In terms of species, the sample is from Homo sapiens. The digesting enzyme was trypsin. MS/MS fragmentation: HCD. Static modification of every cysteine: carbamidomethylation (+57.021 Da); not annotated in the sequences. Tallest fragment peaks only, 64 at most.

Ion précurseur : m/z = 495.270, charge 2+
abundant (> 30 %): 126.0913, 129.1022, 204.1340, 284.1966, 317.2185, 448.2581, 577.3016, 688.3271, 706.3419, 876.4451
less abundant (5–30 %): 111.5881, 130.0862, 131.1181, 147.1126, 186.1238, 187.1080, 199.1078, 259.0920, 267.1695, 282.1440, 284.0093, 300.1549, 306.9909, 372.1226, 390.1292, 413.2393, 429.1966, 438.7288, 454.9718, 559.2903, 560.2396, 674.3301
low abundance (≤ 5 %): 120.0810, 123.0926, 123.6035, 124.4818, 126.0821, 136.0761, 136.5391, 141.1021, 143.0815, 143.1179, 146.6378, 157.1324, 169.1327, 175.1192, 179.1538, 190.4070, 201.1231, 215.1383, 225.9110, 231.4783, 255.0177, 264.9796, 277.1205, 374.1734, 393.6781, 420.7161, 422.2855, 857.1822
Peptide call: LK(+42.01)EEMLGK
ID confidence: 80%
Other contenders: (+42.01)-LKEEMLGK (confidence 15%)
Taxon: Homo sapiens
Precursor neutral mass: 988.525 Da
Labelled peaks (best match):
- 126.09: imm(K(ac)-17)
- 129.10: y1-18
- 130.09: y1-17
- 143.12: imm(K(ac))
- 147.11: y1
- 186.12: y2-18
- 187.11: y2-17
- 204.13: y2
- 259.09: int(EE)
- 267.17: b2-17
- 282.14: int(K(+42.01)E-18)
- 284.20: b2
- 300.15: int(K(+42.01)E)
- 317.22: y3
- 372.12: int(EEM-18)
- 374.17: int(EML)
- 390.13: int(EEM)
- 413.24: b3
- 429.20: int(K(+42.01)EE)
- 438.73: y7^2
- 448.26: y4
- 559.29: y5-18
- 560.24: int(K(+42.01)EEM)
- 577.30: y5
- 688.33: y6-18
- 706.34: y6
- 876.45: y7